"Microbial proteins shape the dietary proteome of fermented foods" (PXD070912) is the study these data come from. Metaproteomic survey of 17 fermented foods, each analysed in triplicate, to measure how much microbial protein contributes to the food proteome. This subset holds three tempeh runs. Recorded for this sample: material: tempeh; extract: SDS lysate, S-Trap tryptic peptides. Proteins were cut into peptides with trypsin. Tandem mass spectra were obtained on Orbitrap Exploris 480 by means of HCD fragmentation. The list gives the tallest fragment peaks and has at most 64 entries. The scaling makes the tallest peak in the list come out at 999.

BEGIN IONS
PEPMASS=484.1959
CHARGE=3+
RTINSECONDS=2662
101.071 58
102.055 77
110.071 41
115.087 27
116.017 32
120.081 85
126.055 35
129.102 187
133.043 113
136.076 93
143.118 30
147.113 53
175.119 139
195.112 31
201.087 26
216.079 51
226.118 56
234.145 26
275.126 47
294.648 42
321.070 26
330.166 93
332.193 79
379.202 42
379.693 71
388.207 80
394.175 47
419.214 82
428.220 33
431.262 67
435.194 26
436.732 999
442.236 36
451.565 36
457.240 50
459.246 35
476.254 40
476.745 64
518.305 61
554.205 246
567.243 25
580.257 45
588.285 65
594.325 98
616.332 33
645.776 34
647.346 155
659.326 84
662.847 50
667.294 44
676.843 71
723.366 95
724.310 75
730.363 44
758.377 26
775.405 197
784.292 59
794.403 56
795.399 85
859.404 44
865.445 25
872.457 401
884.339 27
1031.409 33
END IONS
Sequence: C[Carbamidomethyl]MKFC[Carbamidomethyl]GIC[Carbamidomethyl]C[Carbamidomethyl]SK (99%)
Formula: C57H95N17O17S5; Mass error: -2.5 ppm; Bonds covered: 10 of 10; Neutral mass: 1449.566 Da; Residues the ladder does not order: none
Interpreted peaks: 147.113 (y1), 234.145 (y2), 394.175 (y3), 554.205 (y4), 667.294 (y5), 724.310 (y6), 884.339 (y7), 1031.409 (y8), 580.257 (y9(2+)), 645.776 (y10(2+)), 567.243 (b4), 784.292 (b6), 129.102 (y1-H2O), 133.043 (a1), 120.081 (Imm-F)
Apparently also in the isolation window: HHLAEAAEYVGQK [z=3] - 275.126 (b2), 332.193 (y3), 388.207 (b3), 431.262 (y4), 459.246 (b4), 588.285 (b5), 594.325 (y5), 659.326 (b6), 723.366 (y6), 730.363 (b7), 794.403 (y7), 859.404 (b8), 865.445 (y8)